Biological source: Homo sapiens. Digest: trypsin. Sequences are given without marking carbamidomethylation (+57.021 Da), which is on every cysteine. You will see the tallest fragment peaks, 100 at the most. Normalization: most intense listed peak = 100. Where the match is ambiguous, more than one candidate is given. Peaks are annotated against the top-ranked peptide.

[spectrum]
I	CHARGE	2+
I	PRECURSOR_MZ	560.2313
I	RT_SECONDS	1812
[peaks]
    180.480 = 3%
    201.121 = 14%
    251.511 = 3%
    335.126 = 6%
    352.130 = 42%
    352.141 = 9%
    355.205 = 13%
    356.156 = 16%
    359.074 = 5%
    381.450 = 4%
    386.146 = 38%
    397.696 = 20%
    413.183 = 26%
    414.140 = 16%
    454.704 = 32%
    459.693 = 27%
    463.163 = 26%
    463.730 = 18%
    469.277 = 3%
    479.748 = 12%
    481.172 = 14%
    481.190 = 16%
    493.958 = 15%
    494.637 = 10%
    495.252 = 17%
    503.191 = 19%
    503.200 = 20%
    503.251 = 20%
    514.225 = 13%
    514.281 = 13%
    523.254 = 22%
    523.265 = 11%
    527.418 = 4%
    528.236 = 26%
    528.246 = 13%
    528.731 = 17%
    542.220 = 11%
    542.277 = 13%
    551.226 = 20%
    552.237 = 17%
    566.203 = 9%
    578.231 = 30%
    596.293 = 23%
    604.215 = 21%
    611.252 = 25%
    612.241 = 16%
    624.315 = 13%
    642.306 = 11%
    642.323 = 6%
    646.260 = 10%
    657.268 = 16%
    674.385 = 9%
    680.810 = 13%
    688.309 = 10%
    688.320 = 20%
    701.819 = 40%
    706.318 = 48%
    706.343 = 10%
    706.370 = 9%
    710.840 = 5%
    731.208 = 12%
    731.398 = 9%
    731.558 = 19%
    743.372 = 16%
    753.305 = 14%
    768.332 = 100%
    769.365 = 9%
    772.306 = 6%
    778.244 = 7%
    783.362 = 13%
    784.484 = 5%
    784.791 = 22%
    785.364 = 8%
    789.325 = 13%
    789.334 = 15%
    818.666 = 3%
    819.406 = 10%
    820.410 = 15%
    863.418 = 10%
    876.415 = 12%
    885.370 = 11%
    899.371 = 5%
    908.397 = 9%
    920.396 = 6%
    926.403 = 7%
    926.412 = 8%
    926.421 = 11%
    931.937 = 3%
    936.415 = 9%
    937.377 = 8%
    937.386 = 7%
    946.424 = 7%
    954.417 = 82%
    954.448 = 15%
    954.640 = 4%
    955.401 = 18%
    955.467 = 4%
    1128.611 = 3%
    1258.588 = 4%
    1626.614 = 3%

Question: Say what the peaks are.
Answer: 352.130 -> y2; 386.146 -> a3; 414.140 -> b3; 463.163 -> y3-H2O; 481.172 -> y3; 514.225 -> y4-CH4SO; 551.226 -> precursor-H2O^2; 578.231 -> y4; 642.323 -> y5-CH4SO; 688.309 -> y5-H2O; 706.318 -> y5; 768.332 -> b6; 819.406 -> y6; 876.415 -> y7; 926.412 -> a7; 936.415 -> b7-H2O; 937.386 -> b7-NH3; 954.417 -> b7

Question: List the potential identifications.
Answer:
- Y[+79.9663]GIKPEWM[+15.9949]	secure, 99%

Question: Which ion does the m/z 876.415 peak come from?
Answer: The m/z 876.415 peak is y7, meaning the last 7 residues (GIKPEWM), charge 1+.

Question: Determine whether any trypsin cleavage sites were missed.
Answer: No missed sites.

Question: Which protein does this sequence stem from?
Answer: Chromodomain-helicase-DNA-binding protein 5 (CHD5, Q8TDI0), residues 585 to 592; the same sequence is also encoded elsewhere (other genes: 1).

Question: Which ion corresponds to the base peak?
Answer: Peak at m/z 768.332, assigned b6: the first 6 residues (YGIKPE), charge 1+.